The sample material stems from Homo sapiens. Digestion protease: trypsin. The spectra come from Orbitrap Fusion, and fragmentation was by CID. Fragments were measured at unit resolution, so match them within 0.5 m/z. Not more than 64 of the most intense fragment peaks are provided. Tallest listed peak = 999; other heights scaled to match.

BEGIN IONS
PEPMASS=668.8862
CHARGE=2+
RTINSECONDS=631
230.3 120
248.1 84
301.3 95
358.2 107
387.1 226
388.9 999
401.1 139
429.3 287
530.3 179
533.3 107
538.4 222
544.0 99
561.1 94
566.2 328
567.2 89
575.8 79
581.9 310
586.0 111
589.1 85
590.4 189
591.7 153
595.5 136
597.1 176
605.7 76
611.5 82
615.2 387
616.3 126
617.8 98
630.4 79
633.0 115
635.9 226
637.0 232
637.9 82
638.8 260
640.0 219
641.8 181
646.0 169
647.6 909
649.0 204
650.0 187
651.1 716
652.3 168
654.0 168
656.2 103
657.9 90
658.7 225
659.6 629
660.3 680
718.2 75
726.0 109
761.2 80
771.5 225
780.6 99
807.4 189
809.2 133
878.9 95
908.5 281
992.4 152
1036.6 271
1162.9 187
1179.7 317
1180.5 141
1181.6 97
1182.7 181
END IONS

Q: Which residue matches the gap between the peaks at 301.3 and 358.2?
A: The gap equals 56.9 and corresponds to glycine (G), which has a residue mass of 57.0.

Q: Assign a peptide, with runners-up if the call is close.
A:
1. [TMT6plex]-AGAHLQGGAK[Acetyl]R (99%)

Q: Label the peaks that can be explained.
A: 301.3 b1, 358.2 b2, 429.3 b3, 530.3 y5, 538.4 a4, 566.2 b4, 567.2 b4 M+1, 581.9 b10^2, 660.3 p-H2O^2, 771.5 y7, 807.4 b6, 908.5 y8, 1036.6 y10

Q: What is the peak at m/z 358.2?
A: m/z 358.2 is labelled b2, which refers to the first 2 residues (AG), charge 1+.

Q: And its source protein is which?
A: Glyceraldehyde-3-phosphate dehydrogenase (GAPDH, P04406), residues 108 to 118.

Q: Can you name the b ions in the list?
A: b1, b2, b3, b4, b6 and b10.

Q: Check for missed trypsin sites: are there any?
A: Zero missed sites.